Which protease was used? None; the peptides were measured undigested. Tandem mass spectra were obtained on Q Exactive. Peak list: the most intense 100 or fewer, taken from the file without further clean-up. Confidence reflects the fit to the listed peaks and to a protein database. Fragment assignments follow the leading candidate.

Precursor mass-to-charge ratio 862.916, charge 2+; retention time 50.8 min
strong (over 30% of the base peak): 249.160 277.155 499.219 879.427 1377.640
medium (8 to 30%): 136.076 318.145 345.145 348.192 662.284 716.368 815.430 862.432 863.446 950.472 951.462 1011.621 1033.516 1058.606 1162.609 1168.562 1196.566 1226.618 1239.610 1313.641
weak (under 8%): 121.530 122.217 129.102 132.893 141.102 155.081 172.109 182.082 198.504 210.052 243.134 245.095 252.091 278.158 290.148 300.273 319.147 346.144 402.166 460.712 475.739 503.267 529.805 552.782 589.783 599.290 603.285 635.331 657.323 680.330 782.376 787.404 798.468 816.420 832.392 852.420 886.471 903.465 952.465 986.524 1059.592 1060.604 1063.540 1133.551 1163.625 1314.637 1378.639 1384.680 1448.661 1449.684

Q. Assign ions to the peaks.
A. 182.082 y1, 345.145 y2, 402.166 y3, 499.219 y4, 662.284 y5, 903.465 y7, 1133.551 y9, 1377.640 y11, 277.155 b2, 348.192 b3, 950.472 b8, 475.739 b8++, 1063.540 b9, 1226.618 b10, 1313.641 y11-CH4SO, 1384.680 y12-CH4SO, 886.471 b8-CH4SO, 1162.609 b10-CH4SO, 249.160 a2, 155.081 internal PG, 245.095 internal PM[Oxidation], 318.145 internal YPG, 346.144 internal PM[Oxidation]T, 603.285 internal PM[Oxidation]TEK, 716.368 internal PM[Oxidation]TEKL, 136.076 Imm-Y, 278.158 b2 isotope, 319.147 internal YPG isotope, 1314.637 y11-CH4SO isotope, 1378.639 y11 isotope

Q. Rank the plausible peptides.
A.
1) YIAPM[Oxidation]TEKLYPGYY: firm